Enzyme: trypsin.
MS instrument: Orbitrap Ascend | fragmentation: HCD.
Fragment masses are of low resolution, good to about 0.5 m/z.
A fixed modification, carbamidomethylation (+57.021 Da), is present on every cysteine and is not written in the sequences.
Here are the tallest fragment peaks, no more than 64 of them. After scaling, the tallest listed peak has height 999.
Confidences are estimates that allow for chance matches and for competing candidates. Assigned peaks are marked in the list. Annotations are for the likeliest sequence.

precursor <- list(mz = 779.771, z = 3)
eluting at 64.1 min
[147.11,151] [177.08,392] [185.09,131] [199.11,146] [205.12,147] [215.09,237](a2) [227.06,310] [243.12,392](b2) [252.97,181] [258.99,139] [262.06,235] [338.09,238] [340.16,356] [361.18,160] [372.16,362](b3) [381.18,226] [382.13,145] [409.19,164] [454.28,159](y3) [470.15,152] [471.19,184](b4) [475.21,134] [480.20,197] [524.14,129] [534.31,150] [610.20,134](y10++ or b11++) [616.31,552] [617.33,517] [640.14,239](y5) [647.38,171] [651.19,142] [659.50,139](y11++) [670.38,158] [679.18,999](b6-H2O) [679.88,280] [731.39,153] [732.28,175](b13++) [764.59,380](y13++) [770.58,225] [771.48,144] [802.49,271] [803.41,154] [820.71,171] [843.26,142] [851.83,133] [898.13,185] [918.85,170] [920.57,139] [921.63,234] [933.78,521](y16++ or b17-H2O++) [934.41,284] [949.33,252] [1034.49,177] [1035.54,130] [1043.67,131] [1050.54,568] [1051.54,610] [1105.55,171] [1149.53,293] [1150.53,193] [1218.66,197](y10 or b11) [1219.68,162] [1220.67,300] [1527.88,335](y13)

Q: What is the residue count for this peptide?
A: The peptide has 20 residues.

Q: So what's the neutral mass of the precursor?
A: 2336.291 Da, i.e. (m/z − 1.00728) × 3.

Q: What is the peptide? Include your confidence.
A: IEEVPELPLVVEDK[Label:13C(6)15N(2)]VEGYK[Label:13C(6)15N(2)]K[Label:13C(6)15N(2)] (99%)

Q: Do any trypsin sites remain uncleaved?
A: There are none.

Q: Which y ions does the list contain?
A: y3, y5, y11 and y13.